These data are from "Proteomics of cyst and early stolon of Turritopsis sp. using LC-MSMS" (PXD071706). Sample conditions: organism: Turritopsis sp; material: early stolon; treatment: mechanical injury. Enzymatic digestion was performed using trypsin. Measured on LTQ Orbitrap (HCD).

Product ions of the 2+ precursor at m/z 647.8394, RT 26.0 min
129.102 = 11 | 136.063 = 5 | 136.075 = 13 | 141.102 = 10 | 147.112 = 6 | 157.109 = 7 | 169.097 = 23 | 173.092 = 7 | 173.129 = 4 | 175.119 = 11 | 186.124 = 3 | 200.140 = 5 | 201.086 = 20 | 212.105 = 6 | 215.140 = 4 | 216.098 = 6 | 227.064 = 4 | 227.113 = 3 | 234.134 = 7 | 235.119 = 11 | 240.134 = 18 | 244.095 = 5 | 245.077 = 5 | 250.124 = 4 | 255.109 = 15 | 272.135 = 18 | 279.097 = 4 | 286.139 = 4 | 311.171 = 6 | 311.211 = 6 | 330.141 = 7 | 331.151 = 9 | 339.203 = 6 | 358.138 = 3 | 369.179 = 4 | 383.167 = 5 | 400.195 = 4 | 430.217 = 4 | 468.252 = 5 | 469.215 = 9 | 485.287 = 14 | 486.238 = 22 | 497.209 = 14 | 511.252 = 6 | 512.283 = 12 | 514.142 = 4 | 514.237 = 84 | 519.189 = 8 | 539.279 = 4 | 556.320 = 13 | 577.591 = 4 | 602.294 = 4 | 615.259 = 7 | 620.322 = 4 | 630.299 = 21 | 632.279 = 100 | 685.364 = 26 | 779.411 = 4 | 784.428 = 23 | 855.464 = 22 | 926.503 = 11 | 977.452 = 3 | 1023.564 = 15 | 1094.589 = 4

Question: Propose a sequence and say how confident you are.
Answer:
#1 AEAPAAVEAPAAAR: 99%

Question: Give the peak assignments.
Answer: 157.11: y1-H2O; 173.09: a2; 175.12: y1; 201.09: b2; 240.13: APA internal; 311.17: APAA internal; 339.20: PAAV internal; 369.18: b4; 468.25: y5-NH3; 485.29: y5; 511.25: b6; 512.28: y11^2; 539.28: y12-NH3^2; 556.32: y6; 685.36: y7; 784.43: y8; 855.46: y9; 926.50: y10; 1023.56: y11; 1094.59: y12